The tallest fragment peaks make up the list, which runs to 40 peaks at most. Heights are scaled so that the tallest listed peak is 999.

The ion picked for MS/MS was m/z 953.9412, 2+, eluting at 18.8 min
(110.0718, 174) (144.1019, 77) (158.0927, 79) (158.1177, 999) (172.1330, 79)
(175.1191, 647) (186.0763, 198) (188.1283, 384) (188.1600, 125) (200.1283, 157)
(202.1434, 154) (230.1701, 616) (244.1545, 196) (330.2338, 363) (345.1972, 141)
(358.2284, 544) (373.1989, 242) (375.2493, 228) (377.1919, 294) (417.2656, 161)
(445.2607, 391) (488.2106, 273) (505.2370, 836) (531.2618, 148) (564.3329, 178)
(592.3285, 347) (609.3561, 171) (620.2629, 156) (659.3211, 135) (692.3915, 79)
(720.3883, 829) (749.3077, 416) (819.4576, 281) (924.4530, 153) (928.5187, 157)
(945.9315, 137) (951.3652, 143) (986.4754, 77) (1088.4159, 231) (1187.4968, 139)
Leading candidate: (tmt)-QSFQVHSDEDNSER [very high, 99%]
Mods: a TMT 6/10/11-plex tag on the N-terminus
Theoretical neutral mass: 1905.8656 Da
Mass error: +1.2 ppm
Matched intensity: 62%
Cleavages seen: 10 of 13
Protein's organism: Mus musculus
Neutral mass: 1905.868 Da
Identified fragments: y4 505.2370, b4 720.3883, y1 175.1191, tag ion 230.1701, b1 358.2284, y6 749.3077, b2 445.2607, a1 330.2338, b3 592.3285, b5 819.4576, y4-17 488.2106, y9 1088.4159, a3 564.3329, imm. H 110.0718, a2 417.2656, y5 620.2629, y8 951.3652, y10 1187.4968, a4 692.3915, y1-17 158.0927

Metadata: Species of origin: Mus musculus. Sample details: strain: C57BL/6 background; material: tibialis anterior muscle; health: mixed: healthy and Duchenne muscular dystrophy models; multiplexed genotypes: wild type, mdx, mdx52 (3 mice each); fraction: IEF fraction 36. Enzyme used for proteolysis: trypsin. Instrument: Q Exactive, HCD.